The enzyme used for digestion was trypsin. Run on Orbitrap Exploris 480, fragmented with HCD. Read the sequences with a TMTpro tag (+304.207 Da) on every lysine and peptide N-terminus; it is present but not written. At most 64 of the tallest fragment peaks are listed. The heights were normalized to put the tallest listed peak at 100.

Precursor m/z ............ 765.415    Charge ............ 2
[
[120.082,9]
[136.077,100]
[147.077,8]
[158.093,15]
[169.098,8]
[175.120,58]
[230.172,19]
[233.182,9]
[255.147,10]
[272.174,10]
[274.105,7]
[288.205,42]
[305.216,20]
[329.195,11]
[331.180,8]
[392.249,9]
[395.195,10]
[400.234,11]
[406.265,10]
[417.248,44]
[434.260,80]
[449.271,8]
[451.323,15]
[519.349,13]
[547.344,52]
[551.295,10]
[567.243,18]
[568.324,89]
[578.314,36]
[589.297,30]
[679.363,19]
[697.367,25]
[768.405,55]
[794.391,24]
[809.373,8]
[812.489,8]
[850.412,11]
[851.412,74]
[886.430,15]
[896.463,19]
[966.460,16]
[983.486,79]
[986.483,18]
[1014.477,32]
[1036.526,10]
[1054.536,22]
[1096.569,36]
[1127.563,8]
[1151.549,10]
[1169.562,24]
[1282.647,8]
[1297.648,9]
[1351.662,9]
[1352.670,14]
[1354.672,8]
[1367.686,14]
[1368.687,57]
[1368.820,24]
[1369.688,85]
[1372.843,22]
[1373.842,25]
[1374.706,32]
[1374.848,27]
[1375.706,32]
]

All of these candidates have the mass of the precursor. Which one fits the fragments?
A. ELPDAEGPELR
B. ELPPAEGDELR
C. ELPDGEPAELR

ELPPAEGDELR, listed as B.

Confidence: 99%
Fragment assignments: y1 (175.120) | y2 (288.205) | y3 (417.248) | y5 (589.297) | y7++ (395.195) | y8 (886.430) | y9 (983.486) | y10 (1096.569) | b1 (434.260) | b2 (547.344) | b5 (812.489) | y1-NH3 (158.093) | y9-NH3 (966.460) | a1 (406.265) | a2 (519.349) | int PPAEGD (567.243) | intact tag (305.216)